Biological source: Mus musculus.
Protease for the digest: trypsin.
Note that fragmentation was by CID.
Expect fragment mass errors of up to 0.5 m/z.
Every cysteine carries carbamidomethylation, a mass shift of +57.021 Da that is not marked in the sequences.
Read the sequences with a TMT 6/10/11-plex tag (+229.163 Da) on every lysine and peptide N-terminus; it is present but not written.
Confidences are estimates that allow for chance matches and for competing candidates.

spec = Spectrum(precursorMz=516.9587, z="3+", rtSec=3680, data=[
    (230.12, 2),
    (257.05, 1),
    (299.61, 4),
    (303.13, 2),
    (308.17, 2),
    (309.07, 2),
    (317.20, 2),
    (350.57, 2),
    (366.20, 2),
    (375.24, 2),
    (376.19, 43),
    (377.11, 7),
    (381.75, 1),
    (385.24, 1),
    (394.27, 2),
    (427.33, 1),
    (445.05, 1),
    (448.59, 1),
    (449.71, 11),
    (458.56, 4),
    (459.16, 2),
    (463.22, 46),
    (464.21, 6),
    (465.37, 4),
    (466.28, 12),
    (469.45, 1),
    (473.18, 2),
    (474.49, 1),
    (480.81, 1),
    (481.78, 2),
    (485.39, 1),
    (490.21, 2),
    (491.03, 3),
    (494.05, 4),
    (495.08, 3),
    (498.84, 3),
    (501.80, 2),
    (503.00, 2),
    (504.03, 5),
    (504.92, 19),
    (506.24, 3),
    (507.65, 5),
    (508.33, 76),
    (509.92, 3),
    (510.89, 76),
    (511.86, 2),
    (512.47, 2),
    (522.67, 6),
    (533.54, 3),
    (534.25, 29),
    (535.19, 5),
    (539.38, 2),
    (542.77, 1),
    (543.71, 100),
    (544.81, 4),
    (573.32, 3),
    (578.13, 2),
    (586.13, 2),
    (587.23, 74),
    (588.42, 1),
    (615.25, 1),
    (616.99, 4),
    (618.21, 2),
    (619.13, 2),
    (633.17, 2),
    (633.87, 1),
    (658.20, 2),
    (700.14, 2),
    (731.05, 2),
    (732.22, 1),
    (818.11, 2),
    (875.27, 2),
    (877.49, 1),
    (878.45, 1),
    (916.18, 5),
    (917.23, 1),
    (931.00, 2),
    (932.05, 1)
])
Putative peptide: DNQLSEVASK (confident)
PTMs: only the fixed ones; Calculated monoisotopic mass: 1547.8561 Da; Precursor mass error: -1.2 ppm; Explained intensity: 73%; Measured neutral mass: 1547.854 Da; Stretches of unproven order: D1-V7
Explained peaks: 543.71 b8++; 508.33 b7++; 510.89 prec-H2O+++; 587.23 b3 or b9++; 463.22 y2; 376.19 y1; 534.25 y3; 449.71 b6-H2O++; 377.11 y1 iso1; 464.21 y2 iso1; 535.19 y3 iso1